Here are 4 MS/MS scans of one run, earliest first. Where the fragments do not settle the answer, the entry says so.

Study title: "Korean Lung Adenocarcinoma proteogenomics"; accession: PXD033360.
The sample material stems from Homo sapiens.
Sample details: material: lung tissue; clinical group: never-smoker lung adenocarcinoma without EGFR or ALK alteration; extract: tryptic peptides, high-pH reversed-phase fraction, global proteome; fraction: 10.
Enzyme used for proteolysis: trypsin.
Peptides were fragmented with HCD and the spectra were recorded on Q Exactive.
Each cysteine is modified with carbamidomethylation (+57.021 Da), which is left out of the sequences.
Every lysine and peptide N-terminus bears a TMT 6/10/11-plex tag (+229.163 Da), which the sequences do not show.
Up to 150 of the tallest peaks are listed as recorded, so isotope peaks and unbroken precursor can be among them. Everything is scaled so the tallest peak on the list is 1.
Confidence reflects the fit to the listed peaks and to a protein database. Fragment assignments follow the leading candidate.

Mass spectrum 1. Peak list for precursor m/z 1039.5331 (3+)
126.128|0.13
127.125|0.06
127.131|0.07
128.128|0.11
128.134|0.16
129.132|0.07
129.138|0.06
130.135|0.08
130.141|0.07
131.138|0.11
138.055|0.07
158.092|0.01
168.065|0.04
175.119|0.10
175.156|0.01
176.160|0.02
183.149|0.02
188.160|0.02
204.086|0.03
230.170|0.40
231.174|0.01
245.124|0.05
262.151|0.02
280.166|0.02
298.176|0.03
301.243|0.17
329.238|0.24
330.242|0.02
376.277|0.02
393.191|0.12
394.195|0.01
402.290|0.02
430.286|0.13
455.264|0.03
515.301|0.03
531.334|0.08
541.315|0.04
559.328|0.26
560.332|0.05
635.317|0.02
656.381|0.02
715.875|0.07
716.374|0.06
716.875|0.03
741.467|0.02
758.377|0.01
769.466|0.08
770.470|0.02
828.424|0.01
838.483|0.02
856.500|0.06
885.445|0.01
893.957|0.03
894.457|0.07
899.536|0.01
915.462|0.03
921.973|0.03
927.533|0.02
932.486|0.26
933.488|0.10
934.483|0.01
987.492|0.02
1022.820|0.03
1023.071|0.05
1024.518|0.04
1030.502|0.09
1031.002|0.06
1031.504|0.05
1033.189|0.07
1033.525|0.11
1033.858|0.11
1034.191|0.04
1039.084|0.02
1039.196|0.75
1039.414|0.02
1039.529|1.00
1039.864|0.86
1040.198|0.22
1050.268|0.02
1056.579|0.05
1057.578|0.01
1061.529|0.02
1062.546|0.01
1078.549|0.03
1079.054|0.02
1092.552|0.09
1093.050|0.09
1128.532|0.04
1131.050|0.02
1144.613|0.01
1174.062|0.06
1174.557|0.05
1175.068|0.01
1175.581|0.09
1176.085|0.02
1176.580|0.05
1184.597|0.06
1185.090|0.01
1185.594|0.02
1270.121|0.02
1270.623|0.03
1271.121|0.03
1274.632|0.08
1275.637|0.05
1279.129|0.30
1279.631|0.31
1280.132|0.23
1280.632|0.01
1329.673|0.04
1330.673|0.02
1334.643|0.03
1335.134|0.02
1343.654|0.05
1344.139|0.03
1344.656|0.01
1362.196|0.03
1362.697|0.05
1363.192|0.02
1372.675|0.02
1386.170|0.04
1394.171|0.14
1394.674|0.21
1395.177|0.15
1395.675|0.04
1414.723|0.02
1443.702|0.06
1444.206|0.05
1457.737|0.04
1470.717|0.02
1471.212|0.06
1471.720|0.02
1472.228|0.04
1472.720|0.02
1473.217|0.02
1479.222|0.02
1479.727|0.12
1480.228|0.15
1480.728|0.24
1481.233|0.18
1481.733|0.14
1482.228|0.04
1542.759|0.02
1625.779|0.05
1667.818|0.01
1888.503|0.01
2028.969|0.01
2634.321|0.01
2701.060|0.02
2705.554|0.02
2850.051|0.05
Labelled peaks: 175.119 = y1, 262.151 = y2, 393.191 = y3, 635.317 = y5, 932.486 = y8, 1061.529 = y9, 1175.581 = y10, 1274.632 = y11, 715.875 = y12^2, 893.957 = y15^2, 1030.502 = y18^2, 1174.062 = y21^2, 1279.129 = y23^2, 1343.654 = y24^2, 1394.171 = y25^2, 329.238 = b1, 430.286 = b2, 559.328 = b3, 656.381 = b4, 769.466 = b5, 856.500 = b6, 927.533 = b7, 1056.579 = b8, 1329.673 = b11, 1457.737 = b12, 1092.552 = b18^2, 1184.597 = b20^2, 1362.196 = b23^2, 158.092 = y1-NH3, 245.124 = y2-NH3, 915.462 = y8-NH3, 1542.759 = y13-NH3, 885.445 = y15-NH3^2, 1270.121 = y23-H2O^2, 1270.623 = y23-NH3^2, 1334.643 = y24-H2O^2, 541.315 = b3-H2O, 838.483 = b6-H2O, 1667.818 = b14-H2O, 301.243 = a1, 402.290 = a2, 531.334 = a3, 741.467 = a5, 899.536 = a7, 1033.189 = parent-H2O^3, 1039.196 = parent^3, 280.166 = int. PIS-H2O, 298.176 = int. PIS, 230.170 = cleaved tag, 126.128 = reporter, 127.125 = reporter, 127.131 = reporter, 128.128 = reporter, 128.134 = reporter, 129.132 = reporter, 129.138 = reporter, 130.135 = reporter, 130.141 = reporter, 131.138 = reporter, 231.174 = cleaved tag M+1, 330.242 = b1 M+1, 394.195 = y3 M+1, 560.332 = b3 M+1, 716.374 = y12^2 M+1, 716.875 = y12^2 M+2, 770.470 = b5 M+1, 894.457 = y15^2 M+1, 933.488 = y8 M+1, 1031.002 = y18^2 M+1, 1031.504 = y18^2 M+2, 1033.525 = parent-H2O^3 M+1, 1033.858 = parent-H2O^3 M+2, 1034.191 = parent-H2O^3 M+3, 1039.529 = parent^3 M+1, 1039.864 = parent^3 M+2, 1040.198 = parent^3 M+3, 1057.578 = b8 M+1, 1093.050 = b18^2 M+1, 1174.557 = y21^2 M+1, 1175.068 = y21^2 M+2, 1176.580 = y10 M+1, 1185.090 = b20^2 M+1, 1185.594 = b20^2 M+2, 1271.121 = y23-NH3^2 M+1, 1275.637 = y11 M+1, 1279.631 = y23^2 M+1, 1280.132 = y23^2 M+2, 1280.632 = y23^2 M+3, 1330.673 = b11 M+1, 1335.134 = y24-H2O^2 M+1, 1362.697 = b23^2 M+1, 1363.192 = b23^2 M+2, 1394.674 = y25^2 M+1, 1395.177 = y25^2 M+2, 1395.675 = y25^2 M+3
Call: VTEPISAESGEQVERVNEPSILEMSR as its M+1 isotope
Chance of being right: 99%
Other possibilities: none
Bonds covered: 20 of 25
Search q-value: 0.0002

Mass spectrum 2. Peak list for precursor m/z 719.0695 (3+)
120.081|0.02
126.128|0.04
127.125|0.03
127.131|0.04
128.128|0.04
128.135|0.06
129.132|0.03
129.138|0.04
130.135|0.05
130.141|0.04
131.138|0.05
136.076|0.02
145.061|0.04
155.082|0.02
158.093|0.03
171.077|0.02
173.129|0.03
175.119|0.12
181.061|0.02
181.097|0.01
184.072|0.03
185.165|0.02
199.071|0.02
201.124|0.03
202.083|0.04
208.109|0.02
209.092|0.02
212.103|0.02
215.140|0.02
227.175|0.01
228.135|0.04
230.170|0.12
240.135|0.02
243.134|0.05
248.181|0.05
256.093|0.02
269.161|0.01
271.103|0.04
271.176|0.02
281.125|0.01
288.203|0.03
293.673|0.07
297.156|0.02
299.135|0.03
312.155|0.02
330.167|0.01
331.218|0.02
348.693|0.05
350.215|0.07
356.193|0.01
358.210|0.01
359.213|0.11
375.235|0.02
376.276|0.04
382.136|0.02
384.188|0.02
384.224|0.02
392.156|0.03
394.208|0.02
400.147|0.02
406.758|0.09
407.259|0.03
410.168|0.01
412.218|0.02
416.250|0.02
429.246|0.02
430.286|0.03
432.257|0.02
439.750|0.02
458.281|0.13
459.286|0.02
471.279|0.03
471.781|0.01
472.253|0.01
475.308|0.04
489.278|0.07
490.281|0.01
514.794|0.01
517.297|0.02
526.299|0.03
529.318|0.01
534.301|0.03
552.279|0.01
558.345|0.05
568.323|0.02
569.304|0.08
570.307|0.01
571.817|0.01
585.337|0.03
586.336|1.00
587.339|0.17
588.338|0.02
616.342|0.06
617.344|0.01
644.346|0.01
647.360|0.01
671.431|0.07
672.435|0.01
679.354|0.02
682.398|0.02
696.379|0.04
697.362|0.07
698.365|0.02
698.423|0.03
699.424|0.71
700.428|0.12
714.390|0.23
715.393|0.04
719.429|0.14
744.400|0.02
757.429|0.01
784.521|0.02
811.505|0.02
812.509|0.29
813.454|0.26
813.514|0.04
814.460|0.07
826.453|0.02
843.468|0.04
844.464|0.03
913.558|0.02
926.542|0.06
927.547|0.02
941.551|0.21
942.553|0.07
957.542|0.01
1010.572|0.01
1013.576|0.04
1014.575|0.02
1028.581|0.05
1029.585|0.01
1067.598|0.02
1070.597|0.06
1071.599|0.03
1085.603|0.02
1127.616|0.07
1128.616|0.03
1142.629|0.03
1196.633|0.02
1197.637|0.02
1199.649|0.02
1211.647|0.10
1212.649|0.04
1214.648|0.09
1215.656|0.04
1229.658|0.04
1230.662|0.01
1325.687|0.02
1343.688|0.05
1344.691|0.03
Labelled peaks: none made
Call: no peptide assigned

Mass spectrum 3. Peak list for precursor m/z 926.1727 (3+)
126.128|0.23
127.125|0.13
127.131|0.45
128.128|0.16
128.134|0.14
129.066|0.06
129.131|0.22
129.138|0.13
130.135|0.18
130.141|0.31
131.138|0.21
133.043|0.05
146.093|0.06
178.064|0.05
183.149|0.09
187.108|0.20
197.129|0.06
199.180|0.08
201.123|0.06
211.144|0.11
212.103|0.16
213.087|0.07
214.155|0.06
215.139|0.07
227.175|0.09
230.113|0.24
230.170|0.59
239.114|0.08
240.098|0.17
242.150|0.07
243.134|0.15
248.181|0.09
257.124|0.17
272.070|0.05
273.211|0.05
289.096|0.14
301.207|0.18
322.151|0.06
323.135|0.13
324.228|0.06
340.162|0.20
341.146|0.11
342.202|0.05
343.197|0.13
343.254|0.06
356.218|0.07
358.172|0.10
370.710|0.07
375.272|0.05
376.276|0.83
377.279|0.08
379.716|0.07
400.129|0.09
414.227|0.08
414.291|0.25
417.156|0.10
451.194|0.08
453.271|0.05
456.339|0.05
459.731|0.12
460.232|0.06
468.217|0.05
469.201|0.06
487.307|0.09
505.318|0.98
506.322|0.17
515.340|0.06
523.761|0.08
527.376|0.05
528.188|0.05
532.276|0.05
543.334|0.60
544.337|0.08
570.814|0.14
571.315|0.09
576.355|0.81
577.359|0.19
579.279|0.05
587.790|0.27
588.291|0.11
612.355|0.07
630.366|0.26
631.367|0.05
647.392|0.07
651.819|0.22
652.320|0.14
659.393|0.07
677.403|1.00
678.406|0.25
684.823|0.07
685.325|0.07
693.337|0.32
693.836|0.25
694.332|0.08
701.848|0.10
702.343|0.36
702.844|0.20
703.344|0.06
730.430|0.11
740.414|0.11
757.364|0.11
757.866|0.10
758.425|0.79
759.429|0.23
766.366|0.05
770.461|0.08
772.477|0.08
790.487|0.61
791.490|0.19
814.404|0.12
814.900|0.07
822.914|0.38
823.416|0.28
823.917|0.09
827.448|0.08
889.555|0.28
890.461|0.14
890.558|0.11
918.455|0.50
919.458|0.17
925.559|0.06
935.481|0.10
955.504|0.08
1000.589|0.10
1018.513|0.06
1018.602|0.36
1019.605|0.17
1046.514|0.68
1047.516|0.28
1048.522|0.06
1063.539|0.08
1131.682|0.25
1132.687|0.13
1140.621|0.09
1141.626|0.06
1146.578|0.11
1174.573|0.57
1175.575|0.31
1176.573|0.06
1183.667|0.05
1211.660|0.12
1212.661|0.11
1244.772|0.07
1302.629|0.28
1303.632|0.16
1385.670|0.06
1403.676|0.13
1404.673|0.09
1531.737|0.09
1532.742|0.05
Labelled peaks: 376.276 = y1, 505.318 = y2, 576.355 = y3, 677.403 = y4, 790.487 = y5, 889.555 = y6, 1018.602 = y7, 1131.682 = y8, 1244.772 = y9, 301.207 = b1, 414.291 = b2, 543.334 = b3, 630.366 = b4, 758.425 = b5, 918.455 = b6, 1046.514 = b7, 1174.573 = b8, 1302.629 = b9, 1403.676 = b10, 1531.737 = b11, 487.307 = y2-H2O, 659.393 = y4-H2O, 772.477 = y5-H2O, 1000.589 = y7-H2O, 612.355 = b4-H2O, 740.414 = b5-H2O, 1385.670 = b10-H2O, 273.211 = a1, 515.340 = a3, 730.430 = a5, 890.461 = a6, 1018.513 = a7, 1146.578 = a8, 197.129 = int. LT-H2O, 199.180 = int. LI-CO, 212.103 = int. QT-H2O, 214.155 = int. QL-CO, 215.139 = int. LT, 227.175 = int. LI, 230.113 = int. QT, 242.150 = int. QL, 243.134 = int. LE, 257.124 = int. QQ, 289.096 = int. QC, 340.162 = int. QQT-H2O, 342.202 = int. IEV, 343.197 = int. TQL, 356.218 = int. LIE, 358.172 = int. QQT, 417.156 = int. QCQ, 133.043 = Imm-C(cam), 230.170 = cleaved tag, 126.128 = reporter, 127.125 = reporter, 127.131 = reporter, 128.128 = reporter, 128.134 = reporter, 129.131 = reporter, 129.138 = reporter, 130.135 = reporter, 130.141 = reporter, 131.138 = reporter, 377.279 = y1 M+1, 506.322 = y2 M+1, 544.337 = b3 M+1, 577.359 = y3 M+1, 631.367 = b4 M+1, 678.406 = y4 M+1, 759.429 = b5 M+1, 791.490 = y5 M+1, 890.558 = y6 M+1, 919.458 = b6 M+1, 1019.605 = y7 M+1, 1047.516 = b7 M+1, 1048.522 = b7 M+2, 1132.687 = y8 M+1, 1175.575 = b8 M+1, 1176.573 = b8 M+2, 1303.632 = b9 M+1, 1404.673 = b10 M+1, 1532.742 = b11 M+1
Call: ALESQCQQQTQLIEVLTAEK as its M+1 isotope
Chance of being right: 99%
Other possibilities: none
Bonds covered: 19 of 19
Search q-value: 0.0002

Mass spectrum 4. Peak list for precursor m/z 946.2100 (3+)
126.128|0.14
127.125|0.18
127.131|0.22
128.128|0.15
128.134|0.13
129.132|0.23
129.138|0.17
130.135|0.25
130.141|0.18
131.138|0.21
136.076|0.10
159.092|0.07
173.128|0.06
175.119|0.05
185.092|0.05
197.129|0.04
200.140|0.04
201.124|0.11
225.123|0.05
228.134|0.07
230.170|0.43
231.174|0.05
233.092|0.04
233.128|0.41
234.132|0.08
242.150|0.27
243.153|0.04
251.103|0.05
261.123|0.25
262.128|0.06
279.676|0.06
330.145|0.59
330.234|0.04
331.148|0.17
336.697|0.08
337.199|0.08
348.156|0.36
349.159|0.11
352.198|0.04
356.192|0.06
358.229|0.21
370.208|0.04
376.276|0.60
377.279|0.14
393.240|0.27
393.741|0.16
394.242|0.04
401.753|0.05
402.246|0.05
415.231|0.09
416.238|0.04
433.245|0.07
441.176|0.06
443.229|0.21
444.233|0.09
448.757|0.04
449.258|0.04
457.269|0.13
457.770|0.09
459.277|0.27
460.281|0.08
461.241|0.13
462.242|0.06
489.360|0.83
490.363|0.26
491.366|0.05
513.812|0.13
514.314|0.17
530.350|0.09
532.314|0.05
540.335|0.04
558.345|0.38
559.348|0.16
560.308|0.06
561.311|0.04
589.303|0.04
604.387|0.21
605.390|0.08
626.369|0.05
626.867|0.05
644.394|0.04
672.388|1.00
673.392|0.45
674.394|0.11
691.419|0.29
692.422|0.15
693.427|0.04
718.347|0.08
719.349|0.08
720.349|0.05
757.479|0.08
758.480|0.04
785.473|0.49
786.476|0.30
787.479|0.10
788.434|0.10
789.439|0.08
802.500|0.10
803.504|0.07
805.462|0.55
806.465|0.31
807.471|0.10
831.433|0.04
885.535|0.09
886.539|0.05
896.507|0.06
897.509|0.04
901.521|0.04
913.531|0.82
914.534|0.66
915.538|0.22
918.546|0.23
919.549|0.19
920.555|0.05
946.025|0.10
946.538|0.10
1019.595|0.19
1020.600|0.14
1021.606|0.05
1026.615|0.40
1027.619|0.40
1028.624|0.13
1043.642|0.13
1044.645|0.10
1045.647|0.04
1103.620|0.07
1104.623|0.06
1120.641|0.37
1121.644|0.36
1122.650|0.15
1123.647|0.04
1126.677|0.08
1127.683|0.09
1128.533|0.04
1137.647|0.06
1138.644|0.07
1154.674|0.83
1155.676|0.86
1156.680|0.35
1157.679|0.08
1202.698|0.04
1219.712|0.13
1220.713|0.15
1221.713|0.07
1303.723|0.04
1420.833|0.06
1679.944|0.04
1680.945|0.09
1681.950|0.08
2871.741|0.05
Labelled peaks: 376.276 = y1, 489.360 = y2, 604.387 = y3, 691.419 = y4, 805.462 = y5, 918.546 = y6, 1019.595 = y7, 1120.641 = y8, 1219.712 = y9, 1679.944 = y13, 1138.644 = y18^2, 358.229 = b1, 459.277 = b2, 558.345 = b3, 672.388 = b4, 785.473 = b5, 913.531 = b6, 1026.615 = b7, 1154.674 = b8, 788.434 = y5-NH3, 901.521 = y6-NH3, 1103.620 = y8-NH3, 540.335 = b3-H2O, 896.507 = b6-NH3, 1137.647 = b8-NH3, 330.234 = a1, 530.350 = a3, 644.394 = a4, 757.479 = a5, 885.535 = a6, 1126.677 = a8, 173.128 = int. TV-CO, 200.140 = int. NL-CO, 201.124 = int. TV, 228.134 = int. NL, 233.092 = int. YS-H2O, 233.128 = int. PY-CO, 242.150 = int. LQ, 251.103 = int. YS, 261.123 = int. PY, 330.145 = int. PYS-H2O, 348.156 = int. PYS, 356.192 = int. NLQ, 370.208 = int. QLQ, 461.241 = int. PYSL, 560.308 = int. PYSLV, 136.076 = Imm-Y, 230.170 = cleaved tag, 126.128 = reporter, 127.125 = reporter, 127.131 = reporter, 128.128 = reporter, 128.134 = reporter, 129.132 = reporter, 129.138 = reporter, 130.135 = reporter, 130.141 = reporter, 131.138 = reporter, 231.174 = cleaved tag M+1, 234.132 = int. PY-CO M+1, 243.153 = int. LQ M+1, 262.128 = int. PY M+1, 331.148 = int. PYS-H2O M+1, 349.159 = int. PYS M+1, 377.279 = y1 M+1, 460.281 = b2 M+1, 462.242 = int. PYSL M+1, 490.363 = y2 M+1, 491.366 = y2 M+2, 559.348 = b3 M+1, 561.311 = int. PYSLV M+1, 605.390 = y3 M+1, 673.392 = b4 M+1, 674.394 = b4 M+2, 692.422 = y4 M+1, 693.427 = y4 M+2, 758.480 = a5 M+1, 786.476 = b5 M+1, 787.479 = b5 M+2, 789.439 = y5-NH3 M+1, 806.465 = y5 M+1, 807.471 = y5 M+2, 886.539 = a6 M+1, 897.509 = b6-NH3 M+1, 914.534 = b6 M+1, 915.538 = b6 M+2, 919.549 = y6 M+1, 920.555 = y6 M+2, 1020.600 = y7 M+1, 1021.606 = y7 M+2, 1027.619 = b7 M+1, 1028.624 = b7 M+2, 1104.623 = y8-NH3 M+1, 1121.644 = y8 M+1, 1122.650 = y8 M+2, 1123.647 = y8 M+3, 1127.683 = a8 M+1, 1155.676 = b8 M+1, 1156.680 = b8 M+2, 1157.679 = b8 M+3, 1220.713 = y9 M+1, 1221.713 = y9 M+2, 1680.945 = y13 M+1, 1681.950 = y13 M+2
Call: QTVNLQLQPYSLVTTLNSDLK as its M+3 isotope
Chance of being right: 99%
Other possibilities: none
Bonds covered: 17 of 20
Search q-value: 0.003